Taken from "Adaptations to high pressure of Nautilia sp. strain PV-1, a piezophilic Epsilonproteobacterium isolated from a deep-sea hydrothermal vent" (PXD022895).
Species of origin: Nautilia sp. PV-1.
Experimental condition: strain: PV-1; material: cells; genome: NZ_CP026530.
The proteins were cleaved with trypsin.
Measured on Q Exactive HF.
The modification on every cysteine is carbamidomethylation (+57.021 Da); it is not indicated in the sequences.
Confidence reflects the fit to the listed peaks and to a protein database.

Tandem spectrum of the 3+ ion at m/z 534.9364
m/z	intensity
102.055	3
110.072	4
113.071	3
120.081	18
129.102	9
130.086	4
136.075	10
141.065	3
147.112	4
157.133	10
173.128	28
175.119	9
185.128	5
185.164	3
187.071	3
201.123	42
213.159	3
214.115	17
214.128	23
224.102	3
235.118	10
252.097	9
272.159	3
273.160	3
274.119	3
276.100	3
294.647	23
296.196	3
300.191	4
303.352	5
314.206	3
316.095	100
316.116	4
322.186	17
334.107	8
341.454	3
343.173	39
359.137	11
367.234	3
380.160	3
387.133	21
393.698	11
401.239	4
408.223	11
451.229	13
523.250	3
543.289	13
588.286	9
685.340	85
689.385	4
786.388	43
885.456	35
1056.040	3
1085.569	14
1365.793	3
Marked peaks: 175.119 [y1 +R] | 322.186 [y2 +F] | 451.229 [y3 +E] | 588.286 [y4 +H] | 294.647 [y4^2] | 685.340 [y5 +P] | 343.173 [y5^2] | 786.388 [y6 +T] | 393.698 [y6^2] | 885.456 [y7 +V] | 1085.569 [y9 +SL] | 543.289 [y9^2] | 187.071 [b2 +EG] | 334.107 [b3 +M[+15.9949]] | 316.095 [b3-18] | 387.133 [b4-18] | 102.055 [a1] | 157.133 [internal AI-28] | 173.128 [internal IS-28] | 185.128 [internal AI] | 185.164 [internal LV-28] | 201.123 [internal IS] | 213.159 [internal LV] | 235.118 [internal PH] | 272.159 [internal AIS] | 276.100 [internal GM[+15.9949]A] | 296.196 [internal ISL-18] | 300.191 [internal SLV] | 314.206 [internal ISL] | 401.239 [internal SLVT] | 110.072 [immonium H] | 120.081 [immonium F]
Sequence: EGM[+15.9949]AISLVTPHEFR (high)
PTMs: oxidation on M3
Elemental formula: C70H111N19O22S
Explained intensity: 80%
Bonds covered: 10 of 13
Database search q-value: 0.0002
Source protein: ATP-dependent RNA helicase DeaD (NAMH_1555, B9L6F6)